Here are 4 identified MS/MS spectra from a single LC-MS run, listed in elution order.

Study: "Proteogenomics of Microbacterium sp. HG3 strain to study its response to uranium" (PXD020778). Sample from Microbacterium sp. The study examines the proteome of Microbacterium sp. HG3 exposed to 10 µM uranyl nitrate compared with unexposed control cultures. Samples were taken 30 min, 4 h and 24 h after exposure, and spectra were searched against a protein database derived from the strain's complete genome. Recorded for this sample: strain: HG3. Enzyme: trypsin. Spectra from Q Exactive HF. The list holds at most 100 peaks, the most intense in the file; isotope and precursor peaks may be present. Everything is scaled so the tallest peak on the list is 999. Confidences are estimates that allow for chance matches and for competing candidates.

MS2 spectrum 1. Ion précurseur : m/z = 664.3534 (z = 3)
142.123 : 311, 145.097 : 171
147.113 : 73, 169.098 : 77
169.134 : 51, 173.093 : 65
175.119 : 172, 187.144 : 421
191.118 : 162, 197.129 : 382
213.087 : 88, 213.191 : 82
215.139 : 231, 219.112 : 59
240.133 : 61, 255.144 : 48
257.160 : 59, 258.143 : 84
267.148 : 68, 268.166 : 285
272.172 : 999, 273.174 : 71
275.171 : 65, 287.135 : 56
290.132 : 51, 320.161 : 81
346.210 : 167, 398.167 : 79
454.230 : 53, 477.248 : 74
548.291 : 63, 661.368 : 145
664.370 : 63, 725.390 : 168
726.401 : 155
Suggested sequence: ITAFFDGEKAHILAMAQK
How sure: 90%
Modified residues: none
Intensity explained: 49%
Bonds covered: 7 of 17
Neutral mass: 1990.038 Da
Peaks accounted for: [(145.10, "internal TA-CO"), (147.11, "y1"), (173.09, "internal TA"), (187.14, "a2"), (191.12, "internal AF-CO"), (197.13, "b2-H2O"), (215.14, "b2"), (219.11, "internal AF"), (257.16, "y2-H2O"), (258.14, "y2-NH3"), (268.17, "b3-H2O"), (275.17, "y2"), (320.16, "internal TAF"), (346.21, "y3"), (477.25, "y4"), (548.29, "y5"), (661.37, "y6")]

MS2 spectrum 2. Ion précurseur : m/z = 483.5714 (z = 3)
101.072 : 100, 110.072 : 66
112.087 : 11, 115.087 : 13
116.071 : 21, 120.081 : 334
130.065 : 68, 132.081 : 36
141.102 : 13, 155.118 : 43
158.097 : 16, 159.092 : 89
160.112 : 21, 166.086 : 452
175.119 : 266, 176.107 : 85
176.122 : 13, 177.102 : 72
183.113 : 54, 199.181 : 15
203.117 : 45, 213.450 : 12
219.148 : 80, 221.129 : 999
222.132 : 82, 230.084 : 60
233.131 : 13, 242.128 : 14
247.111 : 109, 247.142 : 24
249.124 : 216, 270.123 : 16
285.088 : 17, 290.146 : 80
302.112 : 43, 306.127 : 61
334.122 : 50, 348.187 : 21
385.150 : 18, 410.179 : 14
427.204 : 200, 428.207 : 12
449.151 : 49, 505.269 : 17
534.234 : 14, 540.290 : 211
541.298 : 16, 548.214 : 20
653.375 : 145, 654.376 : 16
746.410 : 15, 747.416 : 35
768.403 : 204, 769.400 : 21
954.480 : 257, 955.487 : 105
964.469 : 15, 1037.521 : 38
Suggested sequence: TFVM[Oxidation]WDIIHDR
How sure: 85%
Alternative assignments: TFVM[Oxidation]WDLIHDR, 10%
Mass alone cannot separate the I and L versions.
Modified residues: oxidation on M4
Intensity explained: 72%
Bonds covered: 8 of 10
Neutral mass: 1447.692 Da
Peaks accounted for for the first candidate: [(110.07, "imm. H"), (112.09, "imm. R-NH3"), (120.08, "imm. F"), (159.09, "imm. W"), (175.12, "y1"), (176.12, "y1 M+1"), (221.13, "a2"), (222.13, "a2 M+1"), (247.11, "internal VM[Oxidation]"), (249.12, "b2"), (290.15, "y2"), (302.11, "internal WD"), (306.13, "internal M[Oxidation]W-CO"), (334.12, "internal M[Oxidation]W"), (410.18, "y3-NH3"), (427.20, "y3"), (428.21, "y3 M+1"), (449.15, "internal M[Oxidation]WD"), (540.29, "y4"), (541.30, "y4 M+1"), (653.38, "y5"), (654.38, "y5 M+1"), (768.40, "y6"), (769.40, "y6 M+1"), (954.48, "y7"), (955.49, "y7 M+1"), (1037.52, "y8-CH4SO")]

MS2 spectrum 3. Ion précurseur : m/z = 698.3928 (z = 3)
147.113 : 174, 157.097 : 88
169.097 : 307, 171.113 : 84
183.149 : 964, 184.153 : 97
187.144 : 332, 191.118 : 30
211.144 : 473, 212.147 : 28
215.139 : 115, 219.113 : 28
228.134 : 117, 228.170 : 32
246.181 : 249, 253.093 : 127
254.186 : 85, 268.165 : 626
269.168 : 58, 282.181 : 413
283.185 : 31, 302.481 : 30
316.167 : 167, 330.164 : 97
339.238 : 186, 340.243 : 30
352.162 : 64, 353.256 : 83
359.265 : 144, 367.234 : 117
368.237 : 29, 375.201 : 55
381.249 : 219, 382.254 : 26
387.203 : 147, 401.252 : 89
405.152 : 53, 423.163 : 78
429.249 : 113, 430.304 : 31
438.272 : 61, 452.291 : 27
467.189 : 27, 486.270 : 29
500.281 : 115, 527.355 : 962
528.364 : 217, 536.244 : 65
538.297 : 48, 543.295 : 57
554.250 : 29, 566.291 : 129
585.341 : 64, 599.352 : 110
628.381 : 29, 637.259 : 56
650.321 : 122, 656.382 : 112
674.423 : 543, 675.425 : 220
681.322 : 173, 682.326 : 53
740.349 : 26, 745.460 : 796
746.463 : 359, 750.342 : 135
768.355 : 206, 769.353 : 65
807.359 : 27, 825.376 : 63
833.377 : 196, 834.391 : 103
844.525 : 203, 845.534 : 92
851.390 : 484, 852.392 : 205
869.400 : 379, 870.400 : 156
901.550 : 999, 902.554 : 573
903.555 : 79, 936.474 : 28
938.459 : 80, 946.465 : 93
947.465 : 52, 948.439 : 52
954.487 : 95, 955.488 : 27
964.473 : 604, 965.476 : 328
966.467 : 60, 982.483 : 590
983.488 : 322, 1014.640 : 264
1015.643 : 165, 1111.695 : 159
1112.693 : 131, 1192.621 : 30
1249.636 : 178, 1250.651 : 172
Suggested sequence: TLDVHDSTLPLGVAFPAIVK
How sure: 99%
Modified residues: none
Intensity explained: 86%
Bonds covered: 17 of 19
Neutral mass: 2092.157 Da
Peaks accounted for: [(147.11, "y1"), (157.10, "internal GV"), (169.10, "internal PA"), (171.11, "internal LG"), (183.15, "internal LP-CO"), (184.15, "internal LP-CO M+1"), (187.14, "a2"), (191.12, "internal AF-CO"), (211.14, "internal LP"), (212.15, "internal LP M+1"), (215.14, "b2"), (219.11, "internal AF"), (228.13, "internal GVA"), (228.17, "y2-H2O"), (246.18, "y2"), (253.09, "internal HD"), (268.17, "internal PLG"), (269.17, "internal PLG M+1"), (282.18, "internal PAI"), (283.19, "internal PAI M+1"), (316.17, "internal AFP"), (330.16, "b3"), (352.16, "internal DVH"), (359.27, "y3"), (367.23, "internal PLGV"), (368.24, "internal PLGV M+1"), (375.20, "internal GVAF"), (381.25, "internal LPLG"), (382.25, "internal LPLG M+1"), (387.20, "internal AFPA"), (429.25, "internal FPAI"), (430.30, "y4"), (438.27, "internal PLGVA"), (467.19, "internal DVHD"), (527.36, "y5"), (538.30, "a5"), (566.29, "b5"), (585.34, "internal PLGVAF"), (674.42, "y6"), (675.43, "y6 M+1"), (681.32, "b6"), (682.33, "b6 M+1"), (745.46, "y7"), (746.46, "y7 M+1"), (750.34, "b7-H2O"), (768.36, "b7"), (769.35, "b7 M+1"), (844.53, "y8"), (845.53, "y8 M+1"), (851.39, "b8-H2O"), (852.39, "b8-H2O M+1"), (869.40, "b8"), (870.40, "b8 M+1"), (901.55, "y9"), (902.55, "y9 M+1"), (903.56, "y9 M+2"), (954.49, "a9"), (955.49, "a9 M+1"), (964.47, "b9-H2O"), (965.48, "b9-H2O M+1"), (982.48, "b9"), (983.49, "b9 M+1"), (1014.64, "y10"), (1015.64, "y10 M+1"), (1111.70, "y11"), (1112.69, "y11 M+1"), (1192.62, "b11"), (1249.64, "b12")]

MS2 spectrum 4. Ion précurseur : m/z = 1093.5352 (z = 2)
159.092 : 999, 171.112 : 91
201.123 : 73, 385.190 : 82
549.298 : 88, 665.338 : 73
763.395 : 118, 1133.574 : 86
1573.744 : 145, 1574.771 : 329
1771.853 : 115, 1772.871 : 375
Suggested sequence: DIWPTPDEVQEIVDSSISR
How sure: 90%
Modified residues: none
Intensity explained: 63%
Bonds covered: 5 of 18
Neutral mass: 2185.056 Da
Peaks accounted for: [(159.09, "imm. W"), (201.12, "a2"), (549.30, "y5"), (763.40, "y7"), (1133.57, "y10"), (1573.74, "y14"), (1771.85, "y16")]